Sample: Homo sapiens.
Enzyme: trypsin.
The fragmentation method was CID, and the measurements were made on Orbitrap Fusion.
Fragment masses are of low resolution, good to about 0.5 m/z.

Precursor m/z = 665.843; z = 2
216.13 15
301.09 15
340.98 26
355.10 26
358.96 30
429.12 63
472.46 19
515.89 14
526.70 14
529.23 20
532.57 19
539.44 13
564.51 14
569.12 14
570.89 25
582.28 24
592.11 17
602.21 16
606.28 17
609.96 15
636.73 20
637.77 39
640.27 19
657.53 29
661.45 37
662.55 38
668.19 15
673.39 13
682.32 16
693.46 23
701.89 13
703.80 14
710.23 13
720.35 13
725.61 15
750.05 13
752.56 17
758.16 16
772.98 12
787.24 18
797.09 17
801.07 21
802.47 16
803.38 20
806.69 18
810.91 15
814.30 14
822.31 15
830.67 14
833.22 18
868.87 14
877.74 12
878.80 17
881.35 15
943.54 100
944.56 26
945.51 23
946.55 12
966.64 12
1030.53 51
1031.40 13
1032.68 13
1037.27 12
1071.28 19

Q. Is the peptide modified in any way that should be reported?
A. Yes, the peptide carries oxidation on M7.

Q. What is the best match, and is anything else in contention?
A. TAQSPAM[+15.9949]VGSPIR, fairly high

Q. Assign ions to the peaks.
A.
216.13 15 unassigned
301.09 15 b3+
340.98 26 unassigned
355.10 26 unassigned
358.96 30 unassigned
429.12 63 unassigned
472.46 19 y4+ or y9++
515.89 14 y10++
526.70 14 unassigned
529.23 20 y5+
532.57 19 unassigned
539.44 13 unassigned
564.51 14 unassigned
569.12 14 unassigned
570.89 25 unassigned
582.28 24 unassigned
592.11 17 unassigned
602.21 16 unassigned
606.28 17 unassigned
609.96 15 unassigned
636.73 20 unassigned
637.77 39 unassigned
640.27 19 unassigned
657.53 29 unassigned
661.45 37 unassigned
662.55 38 unassigned
668.19 15 unassigned
673.39 13 unassigned
682.32 16 unassigned
693.46 23 unassigned
701.89 13 unassigned
703.80 14 unassigned
710.23 13 unassigned
720.35 13 unassigned
725.61 15 unassigned
750.05 13 unassigned
752.56 17 unassigned
758.16 16 unassigned
772.98 12 unassigned
787.24 18 unassigned
797.09 17 unassigned
801.07 21 unassigned
802.47 16 b8+
803.38 20 unassigned
806.69 18 unassigned
810.91 15 unassigned
814.30 14 unassigned
822.31 15 unassigned
830.67 14 unassigned
833.22 18 unassigned
868.87 14 unassigned
877.74 12 unassigned
878.80 17 unassigned
881.35 15 unassigned
943.54 100 y9+
944.56 26 y9+ M+1
945.51 23 unassigned
946.55 12 unassigned
966.64 12 unassigned
1030.53 51 y10+
1031.40 13 y10+ M+1
1032.68 13 unassigned
1037.27 12 unassigned
1071.28 19 unassigned

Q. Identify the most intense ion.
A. The annotation at m/z 943.54 is y9+, which stands for the last 9 residues (PAMVGSPIR), charge 1+.

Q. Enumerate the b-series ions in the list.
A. b3 and b8.

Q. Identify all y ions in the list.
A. y5, y9 and y10.

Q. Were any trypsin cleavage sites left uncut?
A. No.